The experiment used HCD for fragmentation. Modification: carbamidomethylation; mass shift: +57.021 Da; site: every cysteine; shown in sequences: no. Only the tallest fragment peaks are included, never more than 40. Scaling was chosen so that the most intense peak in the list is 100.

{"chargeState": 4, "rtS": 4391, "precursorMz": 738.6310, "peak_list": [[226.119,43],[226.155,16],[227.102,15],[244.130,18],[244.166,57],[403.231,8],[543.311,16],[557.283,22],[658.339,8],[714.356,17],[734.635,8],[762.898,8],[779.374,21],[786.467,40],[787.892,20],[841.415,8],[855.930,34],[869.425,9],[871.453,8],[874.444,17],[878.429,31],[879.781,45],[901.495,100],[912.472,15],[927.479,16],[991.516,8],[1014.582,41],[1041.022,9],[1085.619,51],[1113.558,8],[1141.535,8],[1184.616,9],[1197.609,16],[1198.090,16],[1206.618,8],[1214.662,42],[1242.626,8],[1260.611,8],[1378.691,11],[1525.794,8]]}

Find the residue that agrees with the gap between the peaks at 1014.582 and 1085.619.
The residue mass of alanine (A) is 71.037, which matches the gap of 71.037.

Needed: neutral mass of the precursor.
It comes to 2950.495 Da, via (m/z − 1.00728) × 4.

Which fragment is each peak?
901.495 y7, 244.166 y2, 1085.619 y9, 879.781 y22^3, 1214.662 y10, 1014.582 y8, 786.467 y6, 855.930 y14^2, 779.374 b14-NH3^2, 787.892 b14^2, 244.130 internal DK, 714.356 b13^2, 543.311 y9^2, 226.155 y2-H2O, 227.102 internal PE, 912.472 y15^2, 1041.022 y17^2, 869.425 b15^2, 762.898 y12^2, 871.453 b8

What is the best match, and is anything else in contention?
ADKPETTKEQLGEFYEALDCLRIPK, strong, 90%

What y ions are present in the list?
y2, y6, y7, y8, y9, y10, y12, y14, y15, y17 and y22.

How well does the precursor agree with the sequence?
The computed m/z is 738.6259; the error is therefore +6.9 ppm.

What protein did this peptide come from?
Alpha-1-acid glycoprotein 1 (ORM1, P02763), residues 146 to 170.

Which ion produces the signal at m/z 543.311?
The annotation at m/z 543.311 is y9^2, which stands for the last 9 residues (ALDCLRIPK), charge 2+.